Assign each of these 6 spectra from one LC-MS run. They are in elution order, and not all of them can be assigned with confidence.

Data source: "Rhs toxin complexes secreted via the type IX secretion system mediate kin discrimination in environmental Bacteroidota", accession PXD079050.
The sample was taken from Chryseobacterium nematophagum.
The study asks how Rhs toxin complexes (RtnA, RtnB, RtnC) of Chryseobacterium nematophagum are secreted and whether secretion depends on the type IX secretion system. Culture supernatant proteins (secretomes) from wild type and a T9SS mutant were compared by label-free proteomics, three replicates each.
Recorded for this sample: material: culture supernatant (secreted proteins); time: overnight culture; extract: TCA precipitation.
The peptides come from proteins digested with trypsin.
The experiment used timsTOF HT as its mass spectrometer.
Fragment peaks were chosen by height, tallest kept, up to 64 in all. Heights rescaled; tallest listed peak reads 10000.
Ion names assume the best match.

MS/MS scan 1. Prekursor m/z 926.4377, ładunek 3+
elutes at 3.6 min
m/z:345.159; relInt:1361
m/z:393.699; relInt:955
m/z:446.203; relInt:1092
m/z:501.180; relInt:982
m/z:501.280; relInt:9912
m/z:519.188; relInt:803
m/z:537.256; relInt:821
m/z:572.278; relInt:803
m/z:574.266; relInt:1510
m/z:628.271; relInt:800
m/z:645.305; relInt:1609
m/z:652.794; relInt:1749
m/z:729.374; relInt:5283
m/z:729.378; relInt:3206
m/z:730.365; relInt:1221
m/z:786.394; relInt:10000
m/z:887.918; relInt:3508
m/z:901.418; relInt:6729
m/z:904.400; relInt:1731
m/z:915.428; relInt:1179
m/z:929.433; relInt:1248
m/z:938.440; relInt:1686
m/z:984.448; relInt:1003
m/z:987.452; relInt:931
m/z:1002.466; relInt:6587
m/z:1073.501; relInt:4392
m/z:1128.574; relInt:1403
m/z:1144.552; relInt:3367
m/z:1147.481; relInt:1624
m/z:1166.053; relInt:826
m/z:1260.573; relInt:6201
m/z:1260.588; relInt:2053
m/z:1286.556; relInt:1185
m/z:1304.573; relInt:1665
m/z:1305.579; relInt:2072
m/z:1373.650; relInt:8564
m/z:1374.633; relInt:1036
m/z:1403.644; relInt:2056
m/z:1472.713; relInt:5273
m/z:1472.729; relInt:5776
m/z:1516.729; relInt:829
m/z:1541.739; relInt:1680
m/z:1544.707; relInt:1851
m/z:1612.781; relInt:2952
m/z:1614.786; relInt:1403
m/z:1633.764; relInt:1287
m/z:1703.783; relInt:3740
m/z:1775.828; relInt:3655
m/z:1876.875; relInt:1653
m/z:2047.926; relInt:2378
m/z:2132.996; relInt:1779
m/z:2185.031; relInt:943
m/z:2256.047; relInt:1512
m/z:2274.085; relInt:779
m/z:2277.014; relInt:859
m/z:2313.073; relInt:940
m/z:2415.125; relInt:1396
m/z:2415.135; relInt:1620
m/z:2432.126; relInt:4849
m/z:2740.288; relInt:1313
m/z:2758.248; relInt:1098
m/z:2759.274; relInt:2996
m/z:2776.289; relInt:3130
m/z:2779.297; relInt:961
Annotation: no ion series assigned
Assignment: no reliable match
Some peaks fit a peptide that may have been co-isolated: NMVTGAAQMDGAILVC(cam)AATDGPMPQTR/3 at m/z 926.10, with 345.159 [b3]; 501.280 [y4]; 574.266 [b6]; 645.305 [b7]; 729.374 [y6]; 786.394 [y7]; 901.418 [y8]; 904.400 [b9]; 1002.466 [y9]; 1073.501 [y10]; 1147.481 [b12]; 1260.573 [b13]; 1304.573 [y12]; 1373.650 [b14]; 1403.644 [y13]; 1472.729 [b15]; 1516.729 [y14]; 1703.783 [b17]; 2047.926 [b21]; 2432.126 [y24]

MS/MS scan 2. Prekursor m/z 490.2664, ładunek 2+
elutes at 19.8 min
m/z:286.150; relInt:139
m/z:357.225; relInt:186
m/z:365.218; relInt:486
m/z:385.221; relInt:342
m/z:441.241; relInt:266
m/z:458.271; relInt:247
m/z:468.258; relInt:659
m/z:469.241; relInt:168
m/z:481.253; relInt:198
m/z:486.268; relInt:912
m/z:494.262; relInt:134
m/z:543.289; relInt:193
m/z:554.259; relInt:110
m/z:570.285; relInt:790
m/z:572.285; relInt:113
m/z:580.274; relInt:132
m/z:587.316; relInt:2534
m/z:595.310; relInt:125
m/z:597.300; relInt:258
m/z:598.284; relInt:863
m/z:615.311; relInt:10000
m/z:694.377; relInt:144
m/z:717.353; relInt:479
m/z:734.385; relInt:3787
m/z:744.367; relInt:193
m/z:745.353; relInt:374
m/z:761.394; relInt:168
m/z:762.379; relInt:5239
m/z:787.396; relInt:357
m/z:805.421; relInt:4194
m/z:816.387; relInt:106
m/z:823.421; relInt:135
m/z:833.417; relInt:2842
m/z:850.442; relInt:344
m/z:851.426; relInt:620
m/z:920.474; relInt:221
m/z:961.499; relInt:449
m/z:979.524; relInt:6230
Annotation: no ion series assigned
Assignment: not identified

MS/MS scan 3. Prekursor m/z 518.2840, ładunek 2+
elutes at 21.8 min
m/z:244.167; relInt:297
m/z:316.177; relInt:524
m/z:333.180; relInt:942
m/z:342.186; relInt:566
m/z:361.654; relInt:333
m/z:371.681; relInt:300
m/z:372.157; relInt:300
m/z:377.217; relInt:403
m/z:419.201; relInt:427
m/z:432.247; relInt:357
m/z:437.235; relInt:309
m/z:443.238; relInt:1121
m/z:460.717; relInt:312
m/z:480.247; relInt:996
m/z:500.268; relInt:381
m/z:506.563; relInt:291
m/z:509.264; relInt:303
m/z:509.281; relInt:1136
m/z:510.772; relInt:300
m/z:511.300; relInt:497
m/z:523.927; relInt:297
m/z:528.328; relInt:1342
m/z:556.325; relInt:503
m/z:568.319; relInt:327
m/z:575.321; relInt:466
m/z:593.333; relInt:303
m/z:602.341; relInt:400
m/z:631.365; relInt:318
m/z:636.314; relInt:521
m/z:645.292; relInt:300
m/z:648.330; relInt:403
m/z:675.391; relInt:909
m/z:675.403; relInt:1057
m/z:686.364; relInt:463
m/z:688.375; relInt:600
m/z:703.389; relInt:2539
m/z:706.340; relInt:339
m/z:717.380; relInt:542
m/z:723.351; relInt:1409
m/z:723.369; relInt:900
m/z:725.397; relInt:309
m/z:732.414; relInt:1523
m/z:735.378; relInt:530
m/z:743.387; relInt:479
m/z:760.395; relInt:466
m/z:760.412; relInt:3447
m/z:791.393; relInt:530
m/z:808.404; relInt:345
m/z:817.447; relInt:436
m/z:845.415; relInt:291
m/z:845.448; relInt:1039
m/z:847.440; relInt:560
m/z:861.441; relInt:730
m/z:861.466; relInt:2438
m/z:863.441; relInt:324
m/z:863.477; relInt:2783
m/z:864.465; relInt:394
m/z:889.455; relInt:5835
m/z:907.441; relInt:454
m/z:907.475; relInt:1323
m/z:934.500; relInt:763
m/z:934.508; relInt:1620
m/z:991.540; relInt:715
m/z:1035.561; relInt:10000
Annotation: no ion series assigned
Assignment: none found

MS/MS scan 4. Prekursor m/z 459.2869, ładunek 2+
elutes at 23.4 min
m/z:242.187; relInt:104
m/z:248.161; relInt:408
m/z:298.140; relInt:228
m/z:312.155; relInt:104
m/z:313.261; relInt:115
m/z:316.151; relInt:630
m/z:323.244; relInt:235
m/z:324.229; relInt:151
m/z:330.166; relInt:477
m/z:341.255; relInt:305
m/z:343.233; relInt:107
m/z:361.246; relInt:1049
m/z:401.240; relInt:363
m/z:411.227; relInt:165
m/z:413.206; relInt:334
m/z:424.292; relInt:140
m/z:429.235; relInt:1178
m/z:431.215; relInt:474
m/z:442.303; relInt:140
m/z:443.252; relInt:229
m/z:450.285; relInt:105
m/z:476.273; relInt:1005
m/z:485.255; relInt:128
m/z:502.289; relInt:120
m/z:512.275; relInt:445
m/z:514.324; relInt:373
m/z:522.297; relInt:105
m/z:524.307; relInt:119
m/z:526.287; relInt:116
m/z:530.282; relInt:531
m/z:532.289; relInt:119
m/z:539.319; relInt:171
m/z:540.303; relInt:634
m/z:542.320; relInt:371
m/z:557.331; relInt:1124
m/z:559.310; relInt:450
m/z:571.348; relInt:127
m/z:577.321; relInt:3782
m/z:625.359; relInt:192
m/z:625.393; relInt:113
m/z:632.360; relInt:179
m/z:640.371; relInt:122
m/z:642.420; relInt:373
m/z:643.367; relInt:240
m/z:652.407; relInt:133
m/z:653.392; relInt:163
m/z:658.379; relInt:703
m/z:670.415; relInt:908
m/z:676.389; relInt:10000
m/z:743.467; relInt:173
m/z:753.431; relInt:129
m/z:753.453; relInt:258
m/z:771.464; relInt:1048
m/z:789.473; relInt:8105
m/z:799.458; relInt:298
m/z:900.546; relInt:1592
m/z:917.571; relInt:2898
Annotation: no ion series assigned
Assignment: no peptide assigned

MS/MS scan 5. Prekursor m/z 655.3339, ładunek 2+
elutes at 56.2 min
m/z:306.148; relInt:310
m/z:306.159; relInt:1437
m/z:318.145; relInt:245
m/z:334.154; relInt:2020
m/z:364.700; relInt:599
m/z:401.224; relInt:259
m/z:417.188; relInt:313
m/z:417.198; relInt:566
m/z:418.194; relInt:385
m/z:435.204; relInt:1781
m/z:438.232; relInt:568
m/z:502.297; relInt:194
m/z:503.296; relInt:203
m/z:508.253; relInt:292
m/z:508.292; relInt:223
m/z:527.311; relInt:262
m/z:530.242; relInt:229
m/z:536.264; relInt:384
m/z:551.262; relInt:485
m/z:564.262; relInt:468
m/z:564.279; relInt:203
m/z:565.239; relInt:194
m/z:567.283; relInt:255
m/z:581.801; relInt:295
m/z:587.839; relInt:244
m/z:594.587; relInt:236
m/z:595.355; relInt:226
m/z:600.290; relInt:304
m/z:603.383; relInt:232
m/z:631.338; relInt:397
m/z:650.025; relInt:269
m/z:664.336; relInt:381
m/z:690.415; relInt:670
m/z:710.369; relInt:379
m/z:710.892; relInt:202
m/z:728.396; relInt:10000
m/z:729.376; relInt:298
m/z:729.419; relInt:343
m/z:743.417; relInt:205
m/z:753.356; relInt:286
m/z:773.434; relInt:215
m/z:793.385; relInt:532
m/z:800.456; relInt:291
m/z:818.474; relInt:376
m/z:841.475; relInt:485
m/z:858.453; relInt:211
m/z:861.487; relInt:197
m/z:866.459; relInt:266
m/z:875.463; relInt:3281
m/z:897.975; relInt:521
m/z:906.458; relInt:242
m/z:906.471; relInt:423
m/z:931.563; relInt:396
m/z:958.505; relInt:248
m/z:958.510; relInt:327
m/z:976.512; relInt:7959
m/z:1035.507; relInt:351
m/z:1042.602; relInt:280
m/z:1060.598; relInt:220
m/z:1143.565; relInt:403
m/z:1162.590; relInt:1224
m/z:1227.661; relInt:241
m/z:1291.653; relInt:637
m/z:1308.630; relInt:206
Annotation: no ion series assigned
Assignment: no peptide assigned

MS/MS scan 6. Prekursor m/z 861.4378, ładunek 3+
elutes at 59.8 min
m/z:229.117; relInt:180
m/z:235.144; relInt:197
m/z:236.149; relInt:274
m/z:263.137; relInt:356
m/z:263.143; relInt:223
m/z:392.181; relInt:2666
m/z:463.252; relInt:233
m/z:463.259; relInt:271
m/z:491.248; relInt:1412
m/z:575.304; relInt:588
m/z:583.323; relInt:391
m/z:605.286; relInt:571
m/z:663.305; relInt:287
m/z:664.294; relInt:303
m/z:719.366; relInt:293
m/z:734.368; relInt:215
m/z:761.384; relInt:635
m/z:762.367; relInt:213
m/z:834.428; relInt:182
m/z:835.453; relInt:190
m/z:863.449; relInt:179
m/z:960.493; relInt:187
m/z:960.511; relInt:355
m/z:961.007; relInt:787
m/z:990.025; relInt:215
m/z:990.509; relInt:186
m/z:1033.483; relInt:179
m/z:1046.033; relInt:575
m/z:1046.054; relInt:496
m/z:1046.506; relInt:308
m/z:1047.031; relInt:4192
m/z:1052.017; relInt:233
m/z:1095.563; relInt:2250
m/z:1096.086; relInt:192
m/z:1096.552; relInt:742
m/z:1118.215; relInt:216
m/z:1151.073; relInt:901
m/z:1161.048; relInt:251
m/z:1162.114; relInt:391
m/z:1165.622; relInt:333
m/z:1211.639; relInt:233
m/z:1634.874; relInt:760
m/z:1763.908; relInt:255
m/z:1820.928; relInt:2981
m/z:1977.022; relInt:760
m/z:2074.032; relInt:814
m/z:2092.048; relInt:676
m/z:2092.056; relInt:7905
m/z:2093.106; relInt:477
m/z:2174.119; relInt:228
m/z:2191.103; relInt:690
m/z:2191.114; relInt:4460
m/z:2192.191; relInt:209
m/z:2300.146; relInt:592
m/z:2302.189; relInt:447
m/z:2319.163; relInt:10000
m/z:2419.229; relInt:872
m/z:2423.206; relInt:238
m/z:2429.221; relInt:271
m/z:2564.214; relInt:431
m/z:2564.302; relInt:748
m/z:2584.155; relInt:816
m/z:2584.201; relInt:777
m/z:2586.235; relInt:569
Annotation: no ion series assigned
Assignment: unassigned
Some peaks fit a peptide that may have been co-isolated: YVEVNGVGEINEISDKLFAEVEK/3 at m/z 861.11, with 263.137 [b2]; 392.181 [b3]; 491.248 [b4]; 575.304 [y5]; 761.384 [b7]; 835.453 [y7]; 1763.908 [y15]; 1820.928 [y16]; 1977.022 [y18]; 2319.163 [y21]